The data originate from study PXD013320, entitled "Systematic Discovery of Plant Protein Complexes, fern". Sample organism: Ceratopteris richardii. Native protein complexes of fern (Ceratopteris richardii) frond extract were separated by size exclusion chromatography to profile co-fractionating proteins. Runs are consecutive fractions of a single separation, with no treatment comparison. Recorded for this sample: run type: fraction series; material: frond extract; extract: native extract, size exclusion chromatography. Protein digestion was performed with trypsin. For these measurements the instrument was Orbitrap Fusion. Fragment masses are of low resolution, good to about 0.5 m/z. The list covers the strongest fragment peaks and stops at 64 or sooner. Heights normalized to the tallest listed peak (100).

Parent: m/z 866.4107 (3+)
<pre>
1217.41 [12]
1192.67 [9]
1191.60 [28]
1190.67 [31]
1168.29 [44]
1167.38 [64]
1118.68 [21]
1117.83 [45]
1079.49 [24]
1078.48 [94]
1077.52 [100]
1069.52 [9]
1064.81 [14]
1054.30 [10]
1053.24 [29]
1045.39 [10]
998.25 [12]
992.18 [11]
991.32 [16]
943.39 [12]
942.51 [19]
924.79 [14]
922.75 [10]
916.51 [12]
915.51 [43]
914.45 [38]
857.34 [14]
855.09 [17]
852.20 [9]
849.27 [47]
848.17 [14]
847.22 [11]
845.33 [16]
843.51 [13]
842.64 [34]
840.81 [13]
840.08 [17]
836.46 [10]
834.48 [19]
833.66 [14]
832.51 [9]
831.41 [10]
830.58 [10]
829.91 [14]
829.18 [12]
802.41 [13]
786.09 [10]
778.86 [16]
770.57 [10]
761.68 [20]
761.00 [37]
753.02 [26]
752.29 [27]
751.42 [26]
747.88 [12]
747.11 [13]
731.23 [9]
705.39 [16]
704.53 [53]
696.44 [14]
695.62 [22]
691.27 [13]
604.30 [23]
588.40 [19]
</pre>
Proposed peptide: TYVENM[Oxidation]KPDQNAIYYFAADSIK, good
Modifications: oxidation on M6 | Calculated mass: 2596.2156 Da | Error: -2.0 ppm | Explained intensity: 37% | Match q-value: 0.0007 | Protein: Histidine kinase/HSP90-like ATPase domain-containing protein (KP509_31G021500, A0A8T2QW36) | Precursor neutral mass: 2596.210 Da
Fragment matches:
1077.52 → y9
1167.38 → y20 2+
704.53 → b12 2+
1117.83 → y19 2+
914.45 → y8
761.00 → b13 2+
842.64 → b14 2+
1190.67 → y10
1053.24 → y18 2+
1191.60 → y10 M+1
751.42 → y7
604.30 → y6
922.75 → y16 2+